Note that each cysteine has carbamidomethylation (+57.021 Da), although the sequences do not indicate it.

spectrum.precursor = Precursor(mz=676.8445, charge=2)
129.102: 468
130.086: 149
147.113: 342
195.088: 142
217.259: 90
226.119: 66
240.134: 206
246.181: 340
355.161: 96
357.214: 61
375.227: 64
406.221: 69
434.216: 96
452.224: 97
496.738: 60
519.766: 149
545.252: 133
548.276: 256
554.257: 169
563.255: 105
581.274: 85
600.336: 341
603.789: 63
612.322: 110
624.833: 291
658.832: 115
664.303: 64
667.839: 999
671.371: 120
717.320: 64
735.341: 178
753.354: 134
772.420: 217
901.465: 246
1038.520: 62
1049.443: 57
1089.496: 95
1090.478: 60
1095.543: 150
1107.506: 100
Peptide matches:
1. EKGHETAPQEVK (0.99)
Modifications: none
Formula: C57H93N17O21
Matched intensity: 89%
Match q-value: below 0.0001
Source protein: Uncharacterized protein (QR46_2370, A0A132NUB7)
Residues: 55-66
Organism: Giardia duodenalis
Measured neutral mass: 1351.674 Da
Fragment matches: 129.10 (y1-H2O); 130.09 (y1-NH3); 147.11 (y1); 195.09 (int. GH); 226.12 (int. PQ); 240.13 (b2-H2O); 246.18 (y2); 355.16 (int. PQE); 357.21 (y3-H2O); 375.23 (y3); 434.22 (b4-H2O); 452.22 (b4); 519.77 (y9++); 545.25 (b10-H2O++); 548.28 (y10++); 554.26 (b10++); 563.26 (b5-H2O); 581.27 (b5); 600.34 (y5); 603.79 (b11++); 612.32 (y11++); 664.30 (b6-H2O); 667.84 (p-H2O++); 671.37 (y6); 735.34 (b7-H2O); 753.35 (b7); 772.42 (y7); 901.47 (y8); 1038.52 (y9); 1089.50 (b10-H2O); 1090.48 (b10-NH3); 1095.54 (y10); 1107.51 (b10)

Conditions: The material is from Giardia duodenalis assemblage B. Trophozoite pellets lysed in 8 M urea, reduced, alkylated, acetone precipitated, trypsin digested; 500 ng injected in triplicate on EASY-nLC 1000 C18 60 min gradient, Q Exactive HF, top-15 data-dependent acquisition. Sample conditions: strain: WBC6; material: trophozoites; genotype: wild type (untransfected); medium: modified TYI-S-33. Digested with trypsin. The fragmentation method was HCD, and the measurements were made on Q Exactive HF.